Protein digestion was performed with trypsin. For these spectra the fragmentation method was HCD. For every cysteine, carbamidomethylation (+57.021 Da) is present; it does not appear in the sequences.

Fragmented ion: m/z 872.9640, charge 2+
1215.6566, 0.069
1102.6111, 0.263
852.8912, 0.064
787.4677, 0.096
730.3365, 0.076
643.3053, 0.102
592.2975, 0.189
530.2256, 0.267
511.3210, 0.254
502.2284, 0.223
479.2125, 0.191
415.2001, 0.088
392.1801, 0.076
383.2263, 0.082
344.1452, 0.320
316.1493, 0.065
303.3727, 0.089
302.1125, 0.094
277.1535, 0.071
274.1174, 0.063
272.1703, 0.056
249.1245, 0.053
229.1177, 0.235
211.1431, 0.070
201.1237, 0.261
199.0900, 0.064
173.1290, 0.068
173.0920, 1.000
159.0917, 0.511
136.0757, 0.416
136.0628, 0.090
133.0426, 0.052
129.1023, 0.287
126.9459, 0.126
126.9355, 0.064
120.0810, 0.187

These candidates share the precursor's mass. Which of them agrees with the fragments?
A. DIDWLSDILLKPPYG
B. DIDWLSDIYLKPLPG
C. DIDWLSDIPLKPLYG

Candidate B, DIDWLSDIYLKPLPG.

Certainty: almost certain
Annotated peaks: y2 (173.0920) | y4 (383.2263) | y5 (511.3210) | y7 (787.4677) | y10 (1102.6111) | b2 (229.1177) | b3 (344.1452) | b4 (530.2256) | b5 (643.3053) | b6 (730.3365) | a2 (201.1237) | a3 (316.1493) | a4 (502.2284) | int. PL (211.1431) | int. DW-CO (274.1174) | int. IY (277.1535) | int. DW (302.1125) | int. DIY (392.1801) | int. SDIY (479.2125) | Y immonium (136.0757) | W immonium (159.0917)